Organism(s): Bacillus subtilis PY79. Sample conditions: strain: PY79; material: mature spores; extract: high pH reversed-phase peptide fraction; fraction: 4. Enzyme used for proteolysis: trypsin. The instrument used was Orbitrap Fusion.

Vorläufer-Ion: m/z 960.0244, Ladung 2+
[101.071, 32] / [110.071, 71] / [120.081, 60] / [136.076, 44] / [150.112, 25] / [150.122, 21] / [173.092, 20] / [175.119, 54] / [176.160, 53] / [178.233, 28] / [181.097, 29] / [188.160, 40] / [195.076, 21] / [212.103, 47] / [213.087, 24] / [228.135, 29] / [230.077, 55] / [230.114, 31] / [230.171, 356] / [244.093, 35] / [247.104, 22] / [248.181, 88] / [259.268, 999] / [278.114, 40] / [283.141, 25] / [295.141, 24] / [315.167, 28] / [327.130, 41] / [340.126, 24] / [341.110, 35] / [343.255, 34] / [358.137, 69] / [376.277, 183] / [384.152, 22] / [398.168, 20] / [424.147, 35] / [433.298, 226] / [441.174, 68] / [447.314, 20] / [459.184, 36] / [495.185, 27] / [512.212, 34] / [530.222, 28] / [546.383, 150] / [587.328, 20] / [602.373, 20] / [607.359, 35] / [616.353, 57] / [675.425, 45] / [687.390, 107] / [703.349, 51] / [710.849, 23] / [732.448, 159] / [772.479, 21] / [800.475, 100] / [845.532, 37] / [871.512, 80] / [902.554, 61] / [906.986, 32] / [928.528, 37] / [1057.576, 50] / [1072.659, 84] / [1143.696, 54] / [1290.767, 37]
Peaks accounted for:
imm. Q	101.071
imm. F	120.081
int. LGG	228.135
b2	230.077
intact tag	230.171
b3-H2O	340.126
b3-NH3	341.110
b3	358.137
y1	376.277
y2	433.298
b4-H2O	441.174
b4	459.184
b5-H2O	512.212
b5	530.222
y3	546.383
y4	675.425
y5	732.448
y6	845.532
y7	902.554
y9	1072.659
y10	1143.696
y11	1290.767
Plausible peptides:
  NDQTAVFALGGLGEIGK(+229.16): high, 99%
PTMs: a TMT 6/10/11-plex tag on K17
Formula: C82[13C]4H140N21[15N]O27
Precursor mass error: -1.1 ppm
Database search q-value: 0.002
Taxon: Bacillus subtilis
Order taken from the database: N1-D2, L9-G10